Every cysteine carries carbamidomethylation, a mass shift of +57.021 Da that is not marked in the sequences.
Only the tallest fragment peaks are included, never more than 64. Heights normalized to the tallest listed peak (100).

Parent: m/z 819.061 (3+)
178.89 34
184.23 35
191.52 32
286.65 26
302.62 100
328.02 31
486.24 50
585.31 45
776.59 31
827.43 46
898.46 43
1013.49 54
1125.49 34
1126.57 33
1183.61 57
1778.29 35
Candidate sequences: {"KEIEAHCEQFGLDAELVSHSR": "good"}
Modifications: only the fixed ones
Elemental formula: C104H163N31O36S
Calculated mass: 2454.1598 Da
Explained intensity: 53%
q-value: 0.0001
Protein: ABC transporter domain-containing protein (ASPBRDRAFT_29354, A0A1L9UKX1)
Protein positions: 896-916
Ions assigned:
* 486.24 = y4+
* 585.31 = y5+
* 827.43 = y7+
* 898.46 = y8+
* 1013.49 = y9+
* 1126.57 = y10+
* 1183.61 = y11+
* 1125.49 = b9+

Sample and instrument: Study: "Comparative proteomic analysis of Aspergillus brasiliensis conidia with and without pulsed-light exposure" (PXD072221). The analysed material came from Aspergillus brasiliensis CBS 101740. Sample details: strain: CBS 101740; material: conidia; treatment: untreated control; dose: 0 J/cm2. Cleavage enzyme: trypsin. The instrument was Q Exactive HF.